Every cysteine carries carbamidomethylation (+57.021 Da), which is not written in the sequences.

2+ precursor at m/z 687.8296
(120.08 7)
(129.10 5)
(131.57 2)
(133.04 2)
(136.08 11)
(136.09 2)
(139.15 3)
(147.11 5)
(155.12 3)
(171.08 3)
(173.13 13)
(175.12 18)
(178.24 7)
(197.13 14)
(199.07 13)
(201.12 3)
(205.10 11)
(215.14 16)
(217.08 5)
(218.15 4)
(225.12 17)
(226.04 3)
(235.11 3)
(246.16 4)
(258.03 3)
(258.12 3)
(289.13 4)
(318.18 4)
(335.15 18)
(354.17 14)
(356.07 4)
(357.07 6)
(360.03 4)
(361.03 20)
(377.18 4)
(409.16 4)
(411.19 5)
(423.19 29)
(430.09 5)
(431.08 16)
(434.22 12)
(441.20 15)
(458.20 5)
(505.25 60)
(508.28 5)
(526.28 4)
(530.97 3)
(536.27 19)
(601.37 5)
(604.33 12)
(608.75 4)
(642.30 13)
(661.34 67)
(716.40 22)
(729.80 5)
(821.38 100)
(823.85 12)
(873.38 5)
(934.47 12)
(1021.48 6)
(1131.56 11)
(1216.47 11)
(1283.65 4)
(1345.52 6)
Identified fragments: 133.04 [immonium C(cam)] | 173.13 [internal-SL-28] | 175.12 [y1] | 197.13 [a2] | 199.07 [internal-ES-18] | 201.12 [internal-SL] | 217.08 [internal-ES] | 225.12 [b2] | 335.15 [y2] | 354.17 [b3] | 411.19 [y7^2+] | 423.19 [b4-18] | 434.22 [y3] | 441.20 [b4] | 505.25 [y4] | 536.27 [b5-18] | 604.33 [y5] | 661.34 [y6] | 821.38 [y7] | 934.47 [y8] | 1021.48 [y9]
Leading candidate: [Gln->pyro-Glu]-QLESLCGVAVCR
Chance of being right: 99%
Formula: C56H95N17O19S2; Calculated monoisotopic mass: 1373.6432 Da; Mass error: +1.1 ppm; Explained intensity: 62%; Taxon: Trichoplusia ni; Order taken from the database: Q1-L2

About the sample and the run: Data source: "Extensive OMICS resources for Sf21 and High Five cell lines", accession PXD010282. Species listed for the study: Spodoptera frugiperda and Trichoplusia ni. The sample: strain: High Five; material: cells; extract: tryptic peptides, high pH reversed-phase prefractionated; method: MaxQuant Andromeda peak list, HCD FTMS. Cleavage enzyme: trypsin. The peak lists were processed by MaxQuant, which moves fragments of known charge to their 1+ m/z.